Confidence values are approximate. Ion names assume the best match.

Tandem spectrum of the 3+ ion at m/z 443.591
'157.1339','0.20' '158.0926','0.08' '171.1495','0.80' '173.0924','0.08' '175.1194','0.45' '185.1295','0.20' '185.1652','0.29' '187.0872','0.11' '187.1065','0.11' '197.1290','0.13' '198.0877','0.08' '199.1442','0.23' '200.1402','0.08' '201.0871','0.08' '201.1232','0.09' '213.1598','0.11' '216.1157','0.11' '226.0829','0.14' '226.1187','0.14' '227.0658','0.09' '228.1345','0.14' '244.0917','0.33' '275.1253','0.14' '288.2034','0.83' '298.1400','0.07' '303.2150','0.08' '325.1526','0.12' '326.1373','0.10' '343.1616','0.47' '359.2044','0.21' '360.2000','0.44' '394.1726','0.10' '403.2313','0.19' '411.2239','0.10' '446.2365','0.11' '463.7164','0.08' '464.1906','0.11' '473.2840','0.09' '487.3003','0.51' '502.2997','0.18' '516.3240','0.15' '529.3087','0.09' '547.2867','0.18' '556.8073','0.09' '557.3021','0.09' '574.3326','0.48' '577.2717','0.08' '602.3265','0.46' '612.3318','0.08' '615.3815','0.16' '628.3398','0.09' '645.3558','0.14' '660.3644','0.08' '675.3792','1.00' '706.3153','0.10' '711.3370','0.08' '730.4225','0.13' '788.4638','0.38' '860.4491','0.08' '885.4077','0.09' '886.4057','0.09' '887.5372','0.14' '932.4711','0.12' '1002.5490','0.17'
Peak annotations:
m/z 158.0926: y_1-NH3
m/z 175.1194: y_1
m/z 197.1290: b_2-H2O
m/z 288.2034: y_2
m/z 487.3003: y_4
m/z 557.3021: y_5-NH3
m/z 574.3326: y_5
m/z 675.3792: y_6
m/z 788.4638: y_7
Peptide: TIPLDLTSAQLR as its M+1 isotope - fairly confident
Theoretical neutral mass: 1326.7507 Da
Backbone bonds with an ion: 6 of 11
Neutral mass: 1327.751 Da (M+1 peak)

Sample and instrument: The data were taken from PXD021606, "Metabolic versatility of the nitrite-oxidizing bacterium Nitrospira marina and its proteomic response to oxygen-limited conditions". This one is from Nitrospira marina Nb-295. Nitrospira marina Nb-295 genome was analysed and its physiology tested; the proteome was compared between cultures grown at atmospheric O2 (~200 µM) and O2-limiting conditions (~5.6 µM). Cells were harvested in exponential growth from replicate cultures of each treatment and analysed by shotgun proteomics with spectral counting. Sample details: strain: Nb-295; material: cells. Peptides were produced with trypsin as the protease. Instrument used: Q Exactive.